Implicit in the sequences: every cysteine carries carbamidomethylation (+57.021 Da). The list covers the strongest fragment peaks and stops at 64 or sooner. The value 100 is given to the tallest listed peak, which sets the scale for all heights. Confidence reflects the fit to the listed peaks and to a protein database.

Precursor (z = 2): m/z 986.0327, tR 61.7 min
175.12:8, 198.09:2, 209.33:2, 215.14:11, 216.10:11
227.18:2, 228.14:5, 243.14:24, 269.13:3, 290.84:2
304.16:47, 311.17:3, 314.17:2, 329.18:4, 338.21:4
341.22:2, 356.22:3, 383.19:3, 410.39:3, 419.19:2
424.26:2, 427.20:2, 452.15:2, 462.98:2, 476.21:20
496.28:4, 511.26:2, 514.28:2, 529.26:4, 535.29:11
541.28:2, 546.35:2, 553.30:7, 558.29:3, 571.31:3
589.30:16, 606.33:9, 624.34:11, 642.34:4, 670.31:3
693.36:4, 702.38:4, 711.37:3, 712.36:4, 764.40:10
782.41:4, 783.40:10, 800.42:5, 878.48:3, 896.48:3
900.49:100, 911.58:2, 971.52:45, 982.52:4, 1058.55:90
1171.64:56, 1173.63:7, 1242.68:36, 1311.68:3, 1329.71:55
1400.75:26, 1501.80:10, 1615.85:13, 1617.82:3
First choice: Q[+0.9840]LINTASALSAPTLLGDER
Probability correct: 99%
PTMs: deamidation on Q1 | Molecular formula: C84H143N23O31 | Precursor error: +9.5 ppm | Share of listed intensity explained: 87% | Bonds covered: 16 of 18 | Protein: Nucleoporin p54 (NUP54, Q7Z3B4) | Position in protein: 116-134 | Species: Homo sapiens | Observed mass: 1970.051 Da | Stretches of unproven order: Q1-L2, P12-T13
Identified fragments:
  900.49 y8
  1058.55 y10
  1171.64 y11
  1329.71 y13
  304.16 y2
  971.52 y9
  1242.68 y12
  1400.75 y14
  243.14 b2
  476.21 y4
  589.30 y5
  1615.85 y16
  215.14 a2
  216.10 internal NT
  624.34 b6-H2O
  783.40 b8-NH3
  1501.80 y15
  175.12 y1
  553.30 b5-H2O
  800.42 b8
  228.14 internal IN
  782.41 b8-H2O
  338.21 b3-H2O
  982.52 b10-H2O
  329.18 internal INT
  702.38 y6
  642.34 b6
  712.36 b7-NH3
  311.17 internal INT-H2O
  571.31 b5
  896.48 b9-NH3
  711.37 b7-H2O
  356.22 b3
  419.19 y3
  227.18 internal LI
  198.09 internal NT-H2O
  341.22 internal LIN

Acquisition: Sample: Homo sapiens. Fragmentation method: HCD.